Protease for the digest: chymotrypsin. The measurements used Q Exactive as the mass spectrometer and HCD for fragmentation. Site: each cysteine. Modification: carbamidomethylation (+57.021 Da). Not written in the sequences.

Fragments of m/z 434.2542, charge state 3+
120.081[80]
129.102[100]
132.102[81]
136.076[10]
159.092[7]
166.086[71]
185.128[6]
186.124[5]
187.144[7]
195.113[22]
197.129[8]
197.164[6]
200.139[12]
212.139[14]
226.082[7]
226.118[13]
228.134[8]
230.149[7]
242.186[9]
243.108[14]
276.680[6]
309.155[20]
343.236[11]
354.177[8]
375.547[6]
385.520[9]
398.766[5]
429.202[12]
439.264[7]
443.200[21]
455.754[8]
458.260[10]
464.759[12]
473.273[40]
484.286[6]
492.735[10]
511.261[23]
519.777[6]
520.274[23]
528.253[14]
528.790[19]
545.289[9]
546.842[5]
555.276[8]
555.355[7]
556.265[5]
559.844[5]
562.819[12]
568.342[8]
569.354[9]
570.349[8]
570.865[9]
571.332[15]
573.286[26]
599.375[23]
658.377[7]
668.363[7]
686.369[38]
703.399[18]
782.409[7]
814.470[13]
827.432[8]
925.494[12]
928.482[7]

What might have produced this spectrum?
  KTIDDLKNQIL: almost certain, 99%

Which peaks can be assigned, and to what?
[(132.102, "y1"), (212.139, "b2-H2O"), (230.149, "b2"), (343.236, "b3"), (455.754, "b8-H2O²⁺"), (458.260, "b4"), (464.759, "b8²⁺"), (484.286, "int. LKNQ"), (519.777, "b9-H2O²⁺"), (520.274, "b9-NH3²⁺"), (528.790, "b9²⁺"), (545.289, "a5"), (555.276, "b5-H2O"), (556.265, "b5-NH3"), (573.286, "b5"), (658.377, "a6"), (668.363, "b6-H2O"), (686.369, "b6"), (814.470, "b7")]